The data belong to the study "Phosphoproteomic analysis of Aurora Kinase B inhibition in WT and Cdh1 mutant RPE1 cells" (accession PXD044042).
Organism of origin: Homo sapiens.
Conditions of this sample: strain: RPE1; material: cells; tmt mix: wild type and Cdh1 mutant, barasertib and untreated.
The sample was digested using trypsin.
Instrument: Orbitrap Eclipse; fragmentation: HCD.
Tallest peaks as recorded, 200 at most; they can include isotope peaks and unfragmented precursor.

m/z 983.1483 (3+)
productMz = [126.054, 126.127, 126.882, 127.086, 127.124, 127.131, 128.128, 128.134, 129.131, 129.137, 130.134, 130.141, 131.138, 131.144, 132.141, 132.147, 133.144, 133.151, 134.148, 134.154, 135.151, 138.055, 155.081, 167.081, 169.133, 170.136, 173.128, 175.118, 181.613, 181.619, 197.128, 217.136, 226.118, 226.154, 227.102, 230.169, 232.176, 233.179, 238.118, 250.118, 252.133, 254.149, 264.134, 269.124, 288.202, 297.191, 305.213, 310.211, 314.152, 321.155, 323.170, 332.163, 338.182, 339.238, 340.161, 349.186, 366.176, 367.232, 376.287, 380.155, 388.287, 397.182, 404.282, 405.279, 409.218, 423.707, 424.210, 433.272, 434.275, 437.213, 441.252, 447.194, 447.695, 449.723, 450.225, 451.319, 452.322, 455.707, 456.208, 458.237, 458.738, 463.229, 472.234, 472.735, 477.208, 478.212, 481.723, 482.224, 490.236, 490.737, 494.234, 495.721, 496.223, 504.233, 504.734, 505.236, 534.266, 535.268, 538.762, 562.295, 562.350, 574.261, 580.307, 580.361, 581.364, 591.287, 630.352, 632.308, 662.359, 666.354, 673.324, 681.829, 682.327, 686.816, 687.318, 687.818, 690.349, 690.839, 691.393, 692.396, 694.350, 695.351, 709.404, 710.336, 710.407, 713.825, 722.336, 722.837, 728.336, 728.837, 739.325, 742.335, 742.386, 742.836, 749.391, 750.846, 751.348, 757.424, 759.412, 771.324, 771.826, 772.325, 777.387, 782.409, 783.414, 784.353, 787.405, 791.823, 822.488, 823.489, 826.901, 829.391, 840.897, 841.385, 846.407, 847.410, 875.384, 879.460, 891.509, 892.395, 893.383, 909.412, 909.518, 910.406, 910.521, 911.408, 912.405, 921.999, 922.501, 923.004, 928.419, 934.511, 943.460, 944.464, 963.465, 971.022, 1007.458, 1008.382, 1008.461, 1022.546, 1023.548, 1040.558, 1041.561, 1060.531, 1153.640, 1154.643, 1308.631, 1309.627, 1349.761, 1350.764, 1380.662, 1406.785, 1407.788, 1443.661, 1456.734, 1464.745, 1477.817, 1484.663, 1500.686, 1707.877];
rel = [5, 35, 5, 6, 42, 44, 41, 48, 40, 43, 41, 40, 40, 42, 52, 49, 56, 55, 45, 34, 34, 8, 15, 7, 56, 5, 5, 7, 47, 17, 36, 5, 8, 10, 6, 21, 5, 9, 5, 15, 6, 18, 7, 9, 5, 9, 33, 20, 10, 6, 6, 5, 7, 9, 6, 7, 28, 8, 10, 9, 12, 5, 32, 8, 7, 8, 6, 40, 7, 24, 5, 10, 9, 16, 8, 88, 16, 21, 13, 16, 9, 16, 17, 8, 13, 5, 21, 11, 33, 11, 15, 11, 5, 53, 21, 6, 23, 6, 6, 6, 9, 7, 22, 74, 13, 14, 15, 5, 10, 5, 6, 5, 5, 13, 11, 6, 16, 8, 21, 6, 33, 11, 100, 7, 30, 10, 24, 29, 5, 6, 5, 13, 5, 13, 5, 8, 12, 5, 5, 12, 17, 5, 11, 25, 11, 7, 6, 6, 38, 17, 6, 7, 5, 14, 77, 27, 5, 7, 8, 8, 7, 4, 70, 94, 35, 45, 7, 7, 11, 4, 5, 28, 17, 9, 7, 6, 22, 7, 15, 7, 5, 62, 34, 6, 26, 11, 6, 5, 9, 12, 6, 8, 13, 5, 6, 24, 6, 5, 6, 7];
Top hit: [+304.2071]-QM[+15.9949]NM[+15.9949]S[+79.9663]PPPGNAGPVIMSIEEK[+304.2071]
Est. probability: 99%
Monoisotopic mass: 2946.4187 Da; Mass error: +1.5 ppm; Explained intensity: 61%; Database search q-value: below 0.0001; Neutral mass: 2946.423 Da; Order not shown by the fragments: P7-N10, P13-V14
Peak labels: [(709.404, "y3"), (910.406, "b5-98"), (451.319, "y1"), (580.361, "y2"), (909.518, "y5"), (1040.558, "y6"), (133.144, "reporter"), (133.151, "reporter"), (132.141, "reporter"), (132.147, "reporter"), (128.134, "reporter"), (911.408, "b5-98 M+1"), (134.148, "reporter"), (127.131, "reporter"), (129.137, "reporter"), (127.124, "reporter"), (131.144, "reporter"), (130.134, "reporter"), (128.128, "reporter"), (433.272, "b1"), (129.131, "reporter"), (130.141, "reporter"), (131.138, "reporter"), (822.488, "y4"), (126.127, "reporter"), (910.521, "y5 M+1"), (135.151, "reporter"), (134.154, "reporter"), (1041.561, "y6 M+1"), (694.350, "b3"), (305.213, "intact tag"), (710.407, "y3 M+1"), (366.176, "internal PPGN"), (1153.640, "y7"), (437.213, "internal PPGNA"), (534.266, "internal PPPGNA"), (580.307, "b2"), (1007.458, "b6-98"), (691.393, "y3-18"), (310.211, "internal PVI"), (254.149, "internal GPV"), (823.489, "y4 M+1"), (452.322, "y1 M+1"), (463.229, "internal PPPGN"), (494.234, "internal PPGNAG"), (630.352, "b3-64"), (1008.461, "b6-98 M+1"), (841.385, "b4"), (581.364, "y2 M+1"), (1407.788, "y10 M+1"), (1350.764, "y9 M+1"), (922.501, "y15^2+ M+1"), (777.387, "b4-64"), (1154.643, "y7 M+1"), (695.351, "b3 M+1"), (314.152, "internal IMS-18"), (1349.761, "y9"), (269.124, "internal PGN"), (562.350, "y2-18"), (891.509, "y5-18"), (1406.785, "y10"), (226.118, "internal AGP"), (367.232, "internal GPVI"), (405.279, "a1"), (1008.382, "b5"), (434.275, "b1 M+1"), (921.999, "y15^2+"), (1022.546, "y6-18"), (349.186, "internal PPPG"), (912.405, "b5-98 M+2"), (692.396, "y3-18 M+1"), (252.133, "internal PPG"), (340.161, "internal PGNA"), (1500.686, "b12-98"), (1477.817, "y11"), (562.295, "b2-18"), (535.268, "internal PPPGNA M+1"), (1023.548, "y6-18 M+1"), (441.252, "internal PVIM"), (397.182, "internal PGNAG"), (666.354, "a3"), (332.163, "internal IMS"), (1443.661, "b11-98"), (923.004, "y15^2+ M+2")]